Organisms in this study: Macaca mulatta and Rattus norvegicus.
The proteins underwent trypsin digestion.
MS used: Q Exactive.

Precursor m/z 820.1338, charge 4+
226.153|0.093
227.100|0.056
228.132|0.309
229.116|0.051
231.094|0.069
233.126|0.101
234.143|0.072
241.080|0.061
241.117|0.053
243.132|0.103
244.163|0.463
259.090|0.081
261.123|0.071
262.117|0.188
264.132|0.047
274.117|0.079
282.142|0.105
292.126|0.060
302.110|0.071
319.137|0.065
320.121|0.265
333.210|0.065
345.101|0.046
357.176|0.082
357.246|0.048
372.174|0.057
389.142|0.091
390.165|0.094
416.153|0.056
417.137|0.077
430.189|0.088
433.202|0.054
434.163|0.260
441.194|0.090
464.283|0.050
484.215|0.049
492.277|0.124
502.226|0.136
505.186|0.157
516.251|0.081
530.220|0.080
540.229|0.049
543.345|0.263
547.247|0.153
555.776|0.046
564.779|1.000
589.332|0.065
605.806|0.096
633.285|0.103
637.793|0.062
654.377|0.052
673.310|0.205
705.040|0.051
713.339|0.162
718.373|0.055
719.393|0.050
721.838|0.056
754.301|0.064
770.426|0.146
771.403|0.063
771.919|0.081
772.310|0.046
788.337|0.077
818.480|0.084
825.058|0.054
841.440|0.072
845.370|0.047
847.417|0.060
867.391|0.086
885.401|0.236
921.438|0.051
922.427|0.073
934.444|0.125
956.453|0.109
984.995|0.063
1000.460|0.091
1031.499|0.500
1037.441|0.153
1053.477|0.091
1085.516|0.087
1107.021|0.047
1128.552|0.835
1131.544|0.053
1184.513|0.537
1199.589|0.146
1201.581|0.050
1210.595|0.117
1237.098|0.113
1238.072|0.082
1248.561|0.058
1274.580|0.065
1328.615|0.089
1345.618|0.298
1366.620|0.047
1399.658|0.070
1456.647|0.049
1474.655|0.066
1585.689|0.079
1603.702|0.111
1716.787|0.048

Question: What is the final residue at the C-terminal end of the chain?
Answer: K, that is, lysine.

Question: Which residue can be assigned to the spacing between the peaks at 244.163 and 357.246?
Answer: Observed 113.083, residue mass 113.084, matched to leucine or isoleucine (L/I).

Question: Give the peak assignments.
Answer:
226.15	y2-H2O
227.10	internal EP
228.13	internal NI
231.09	internal EE-CO
233.13	internal PY-CO
241.08	internal EE-H2O
243.13	internal IE
244.16	y2
259.09	internal EE
261.12	internal PY
262.12	internal FN
264.13	internal PPS-H2O
282.14	internal PPS
292.13	a3
302.11	b3-H2O
319.14	internal GFN
320.12	b3
357.18	internal NIE
357.25	y3
372.17	internal IEE
390.17	internal EPY
416.15	b4-H2O
417.14	b4-NH3
434.16	b4
505.19	internal PYED
516.25	y9 2+
530.22	b5-NH3
540.23	internal PPSEE
547.25	b5
555.78	y10-H2O 2+
564.78	y10 2+
589.33	y5
633.29	internal PYEDK
718.37	y6
825.06	y22 3+
847.42	y7
934.44	y8
985.00	y18 2+
1031.50	y9
1107.02	y20 2+
1128.55	y10
1199.59	y11
1328.62	y12
1399.66	y13

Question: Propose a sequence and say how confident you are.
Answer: DGFNIEEPYEDKPDKTAEAPPSEEMTLPK
How sure: 0.99
Other candidates: none close